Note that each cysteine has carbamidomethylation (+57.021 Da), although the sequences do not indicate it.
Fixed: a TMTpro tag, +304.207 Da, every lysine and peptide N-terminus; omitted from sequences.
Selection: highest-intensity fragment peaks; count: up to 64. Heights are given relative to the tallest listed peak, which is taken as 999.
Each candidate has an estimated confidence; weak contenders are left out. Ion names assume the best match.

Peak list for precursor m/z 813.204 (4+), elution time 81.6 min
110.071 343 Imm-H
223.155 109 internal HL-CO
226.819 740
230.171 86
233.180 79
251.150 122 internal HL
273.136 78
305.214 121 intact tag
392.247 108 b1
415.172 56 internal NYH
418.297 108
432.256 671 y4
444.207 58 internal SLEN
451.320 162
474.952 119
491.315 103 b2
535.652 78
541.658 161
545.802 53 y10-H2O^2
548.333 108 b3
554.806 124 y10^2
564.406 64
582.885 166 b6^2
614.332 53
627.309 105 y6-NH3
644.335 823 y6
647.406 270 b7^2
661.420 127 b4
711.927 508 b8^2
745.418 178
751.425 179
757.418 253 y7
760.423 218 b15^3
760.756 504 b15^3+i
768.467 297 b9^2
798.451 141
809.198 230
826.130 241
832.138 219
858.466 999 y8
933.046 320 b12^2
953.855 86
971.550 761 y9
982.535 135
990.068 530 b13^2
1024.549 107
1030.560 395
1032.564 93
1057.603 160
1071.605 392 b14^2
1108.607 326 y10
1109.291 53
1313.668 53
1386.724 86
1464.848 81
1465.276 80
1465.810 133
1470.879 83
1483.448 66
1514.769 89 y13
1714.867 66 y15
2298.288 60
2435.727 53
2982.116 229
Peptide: SVGIAKEEISLENYHLTLPDGSLR
Match confidence: secure, 99%
PTMs: only the fixed ones; Molecular formula: C132[13C]14H239N33[15N]4O45; Bonds covered: 17 of 23; Measured neutral mass: 3248.787 Da

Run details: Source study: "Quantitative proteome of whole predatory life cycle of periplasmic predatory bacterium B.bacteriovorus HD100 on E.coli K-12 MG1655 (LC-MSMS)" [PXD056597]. In terms of species, the sample is from Bdellovibrio bacteriovorus HD100. Sample conditions: strain: HD100 and K-12 MG1655; material: cell pellet; genotype: wild type; medium: Ca/HEPES buffer. Proteolytic enzyme: trypsin. Spectrometer: Orbitrap Fusion Lumos.